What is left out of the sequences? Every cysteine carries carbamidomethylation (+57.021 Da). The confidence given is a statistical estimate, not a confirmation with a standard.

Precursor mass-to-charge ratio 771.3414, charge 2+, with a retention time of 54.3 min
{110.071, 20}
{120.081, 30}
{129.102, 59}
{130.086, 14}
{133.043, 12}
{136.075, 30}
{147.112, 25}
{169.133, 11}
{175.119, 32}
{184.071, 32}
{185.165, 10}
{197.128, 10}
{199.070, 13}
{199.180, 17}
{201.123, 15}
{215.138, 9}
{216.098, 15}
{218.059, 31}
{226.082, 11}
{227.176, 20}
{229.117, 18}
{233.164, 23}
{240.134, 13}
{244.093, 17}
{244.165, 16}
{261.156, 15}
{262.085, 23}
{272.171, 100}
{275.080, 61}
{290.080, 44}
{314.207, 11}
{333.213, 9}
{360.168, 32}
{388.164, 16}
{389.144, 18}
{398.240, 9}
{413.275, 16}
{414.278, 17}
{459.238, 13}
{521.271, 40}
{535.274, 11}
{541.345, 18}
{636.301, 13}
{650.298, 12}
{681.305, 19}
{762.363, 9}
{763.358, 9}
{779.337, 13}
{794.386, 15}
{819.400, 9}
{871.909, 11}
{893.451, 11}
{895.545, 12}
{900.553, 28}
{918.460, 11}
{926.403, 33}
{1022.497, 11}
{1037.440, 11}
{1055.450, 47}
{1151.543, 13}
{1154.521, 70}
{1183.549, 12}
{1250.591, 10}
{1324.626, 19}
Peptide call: GCGIVEFEDSDSVK (confidence 0.99)
Formula: C64H100N16O26S
Monoisotopic mass: 1540.6715 Da
Mass error: -2.1 ppm
Bonds covered: 10 of 13
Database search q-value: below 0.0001
Precursor neutral mass: 1540.668 Da
Order not shown by the fragments: G1-C2, S10-D11, S12-V13
Fragment ions: 147.112 [y1] | 333.213 [y3] | 535.274 [y5] | 650.298 [y6] | 779.337 [y7] | 926.403 [y8] | 1055.450 [y9] | 1154.521 [y10] | 1324.626 [y12] | 218.059 [b2] | 275.080 [b3] | 388.164 [b4] | 129.102 [y1-18] | 130.086 [y1-17] | 1037.440 [y9-18] | 360.168 [a4] | 120.081 [immonium F] | 133.043 [immonium C(cam)]

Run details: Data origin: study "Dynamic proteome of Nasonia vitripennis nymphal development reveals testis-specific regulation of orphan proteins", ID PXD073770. Source organism: Nasonia vitripennis. Cleaved with trypsin. MS instrument: Q Exactive HF.